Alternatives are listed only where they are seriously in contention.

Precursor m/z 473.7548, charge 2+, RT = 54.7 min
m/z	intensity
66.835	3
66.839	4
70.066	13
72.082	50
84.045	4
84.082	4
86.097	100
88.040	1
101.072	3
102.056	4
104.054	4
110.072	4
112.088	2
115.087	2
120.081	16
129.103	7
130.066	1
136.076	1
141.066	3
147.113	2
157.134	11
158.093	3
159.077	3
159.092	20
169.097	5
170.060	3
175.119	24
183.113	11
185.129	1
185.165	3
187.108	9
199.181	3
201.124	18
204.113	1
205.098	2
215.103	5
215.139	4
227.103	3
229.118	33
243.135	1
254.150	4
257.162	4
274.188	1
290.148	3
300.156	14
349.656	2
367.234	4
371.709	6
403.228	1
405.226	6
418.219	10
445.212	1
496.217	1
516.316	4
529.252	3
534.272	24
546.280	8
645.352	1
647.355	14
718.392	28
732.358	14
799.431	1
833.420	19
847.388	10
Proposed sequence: LDAIEMVR
P(correct): 99%
Molecular formula: C40H71N11O13S | Calculated monoisotopic mass: 945.4954 Da | Explained intensity: 64% | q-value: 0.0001 | From protein: Biotin synthase 2 (bioB2, A1B656) | Taxon: Paracoccus denitrificans | Residues the ladder does not order: none
Peak assignments: 72.082 (immonium V), 84.045 (immonium E-18), 86.097 (immonium L/I), 88.040 (immonium D), 102.056 (immonium E), 104.054 (immonium M), 112.088 (immonium R-17), 157.134 (int. AI-28), 158.093 (y1-17), 175.119 (y1), 185.129 (int. AI), 201.124 (a2), 215.139 (int. IE-28), 229.118 (b2), 243.135 (int. IE), 257.162 (y2-17), 274.188 (y2), 300.156 (b3), 405.226 (y3), 445.212 (int. AIEM), 534.272 (y4), 647.355 (y5), 718.392 (y6), 833.420 (y7)
Looks chimeric with: VDWQGWR, charge 2, m/z 473.73; its peaks: 215.103 (b2), 418.219 (y3), 546.280 (y4), 732.358 (y5), 847.388 (y6)

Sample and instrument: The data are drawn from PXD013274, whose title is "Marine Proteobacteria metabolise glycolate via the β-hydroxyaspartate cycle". Sample species: Paracoccus denitrificans PD1222. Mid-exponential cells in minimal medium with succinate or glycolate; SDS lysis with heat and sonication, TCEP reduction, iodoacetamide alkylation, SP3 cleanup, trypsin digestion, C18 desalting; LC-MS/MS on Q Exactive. Experimental condition: strain: PD1222; material: cells; time: mid-exponential phase; extract: SDS lysate, tryptic peptides (SP3). Proteins were cut into peptides with trypsin. The measurements were made on Q Exactive.